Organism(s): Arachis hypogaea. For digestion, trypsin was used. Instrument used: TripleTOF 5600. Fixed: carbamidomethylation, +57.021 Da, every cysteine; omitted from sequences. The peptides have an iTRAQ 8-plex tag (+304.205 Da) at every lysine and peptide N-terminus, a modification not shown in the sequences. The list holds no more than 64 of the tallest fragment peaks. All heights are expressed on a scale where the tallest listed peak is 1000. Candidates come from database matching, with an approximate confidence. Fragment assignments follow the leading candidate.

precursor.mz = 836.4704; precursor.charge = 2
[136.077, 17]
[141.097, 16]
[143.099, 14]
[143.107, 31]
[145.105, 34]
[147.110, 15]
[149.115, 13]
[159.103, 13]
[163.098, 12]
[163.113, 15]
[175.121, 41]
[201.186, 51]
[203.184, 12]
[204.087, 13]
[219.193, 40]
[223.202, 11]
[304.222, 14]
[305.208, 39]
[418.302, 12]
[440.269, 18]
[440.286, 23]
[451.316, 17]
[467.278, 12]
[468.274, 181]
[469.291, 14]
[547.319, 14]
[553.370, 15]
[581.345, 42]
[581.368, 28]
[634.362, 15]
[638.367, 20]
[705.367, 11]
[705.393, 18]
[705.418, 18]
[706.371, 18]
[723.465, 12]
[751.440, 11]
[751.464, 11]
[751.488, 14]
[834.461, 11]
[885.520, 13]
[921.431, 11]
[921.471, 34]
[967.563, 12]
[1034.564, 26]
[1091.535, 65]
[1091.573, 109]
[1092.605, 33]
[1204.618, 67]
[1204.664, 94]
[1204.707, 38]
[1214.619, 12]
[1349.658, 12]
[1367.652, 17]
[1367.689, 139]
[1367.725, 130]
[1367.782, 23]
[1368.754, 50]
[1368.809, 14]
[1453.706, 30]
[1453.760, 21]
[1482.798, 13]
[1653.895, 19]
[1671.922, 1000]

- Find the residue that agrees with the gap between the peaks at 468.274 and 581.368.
  For a gap of 113.094, the match is leucine or isoleucine (L/I), with residue mass 113.084.

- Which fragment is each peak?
  y1+ +R = 175.12, y5+ = 547.32, y6+ +S = 634.36, y7+ +A = 705.39, y9+ +SE = 921.47, y10+ +L = 1034.56, y11+ +G = 1091.57, y12+ +I = 1204.66, b1+ +Y = 468.27, b2+ +I = 581.37, b4+ +GL = 751.46, b6+ +SE = 967.56, a1+ = 440.29, a2+ = 553.37, imm Y = 136.08

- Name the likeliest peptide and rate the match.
    YIGLSEASASTIR	99%

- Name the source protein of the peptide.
  SWIM-type domain-containing protein (Ahy_A04g017250, A0A445DAI2), residues 153 to 165; the same sequence is also encoded elsewhere (other genes: 4).